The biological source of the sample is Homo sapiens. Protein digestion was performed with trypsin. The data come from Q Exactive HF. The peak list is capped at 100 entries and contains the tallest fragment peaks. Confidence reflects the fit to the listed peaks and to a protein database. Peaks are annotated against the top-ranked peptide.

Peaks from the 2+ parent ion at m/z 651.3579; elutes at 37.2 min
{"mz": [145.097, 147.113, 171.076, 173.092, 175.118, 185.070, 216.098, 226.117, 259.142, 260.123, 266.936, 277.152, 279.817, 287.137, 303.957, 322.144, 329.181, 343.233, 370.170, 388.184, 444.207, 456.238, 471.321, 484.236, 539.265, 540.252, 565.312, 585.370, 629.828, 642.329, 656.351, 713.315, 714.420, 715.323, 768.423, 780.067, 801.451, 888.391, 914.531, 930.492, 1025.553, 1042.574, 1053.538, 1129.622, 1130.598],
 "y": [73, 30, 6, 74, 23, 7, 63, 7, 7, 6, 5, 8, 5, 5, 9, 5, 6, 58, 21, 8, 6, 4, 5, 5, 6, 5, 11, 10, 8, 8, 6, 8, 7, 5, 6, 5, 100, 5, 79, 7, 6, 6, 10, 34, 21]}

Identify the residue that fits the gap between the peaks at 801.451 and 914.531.
The observed gap, 113.080, agrees with the residue mass of leucine or isoleucine (L/I), 113.084.

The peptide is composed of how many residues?
12 residues in total.

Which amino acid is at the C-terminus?
Lysine [K].

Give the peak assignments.
147.11	y1
343.23	y3
471.32	y4
585.37	y5
714.42	y6
801.45	y7
914.53	y8
1042.57	y9
1129.62	y10
565.31	y10++
173.09	b2
260.12	b3
388.18	b4
1025.55	y9-NH3
370.17	b4-H2O
484.24	b5-NH3
145.10	a2
216.10	SQ internal
287.14	ASQ internal
329.18	SQL internal
444.21	LSEN internal

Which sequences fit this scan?
TASQLSENKPVK, probability 0.99

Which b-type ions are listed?
b2, b3 and b4.

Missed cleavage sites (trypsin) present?
No site was missed.